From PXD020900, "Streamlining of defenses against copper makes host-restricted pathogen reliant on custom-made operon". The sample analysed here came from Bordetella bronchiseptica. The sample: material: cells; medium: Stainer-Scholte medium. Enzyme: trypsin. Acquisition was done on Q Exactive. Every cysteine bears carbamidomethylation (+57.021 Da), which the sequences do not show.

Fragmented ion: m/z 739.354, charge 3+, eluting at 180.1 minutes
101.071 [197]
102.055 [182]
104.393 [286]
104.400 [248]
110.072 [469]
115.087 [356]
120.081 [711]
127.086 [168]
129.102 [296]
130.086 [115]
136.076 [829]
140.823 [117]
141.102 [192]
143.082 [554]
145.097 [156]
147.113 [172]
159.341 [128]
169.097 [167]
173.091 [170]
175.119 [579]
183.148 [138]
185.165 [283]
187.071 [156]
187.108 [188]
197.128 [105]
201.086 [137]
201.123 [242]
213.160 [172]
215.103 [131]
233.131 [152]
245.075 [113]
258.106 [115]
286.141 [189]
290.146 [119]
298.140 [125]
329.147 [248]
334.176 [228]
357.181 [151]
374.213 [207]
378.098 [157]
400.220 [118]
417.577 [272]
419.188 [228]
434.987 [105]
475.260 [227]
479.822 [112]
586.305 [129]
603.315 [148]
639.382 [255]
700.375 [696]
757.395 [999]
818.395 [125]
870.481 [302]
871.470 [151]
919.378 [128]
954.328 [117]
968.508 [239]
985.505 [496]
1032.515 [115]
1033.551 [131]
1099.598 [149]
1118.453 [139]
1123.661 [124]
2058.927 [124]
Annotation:
y7	757.395
y6	700.375
y1	175.119
b2	143.082
y9	985.505
a2	115.087
y8	870.481
b4	329.147
y4	475.260
y3	374.213
immonium Q	101.071
ADV internal	286.141
immonium E	102.055
DDM[Oxidation] internal	378.098
y5	603.315
b11	1118.453
AAD internal	258.106
Possible identities:
1. AAADVAEDDM[Oxidation]ILDIGPQTAQR	confident
Modifications: oxidation on M10
Intensity explained: 38%
Taxon: Bordetella bronchiseptica
Measured neutral mass: 2215.040 Da
Order taken from the database: A3-D4, V5-I11, A19-Q20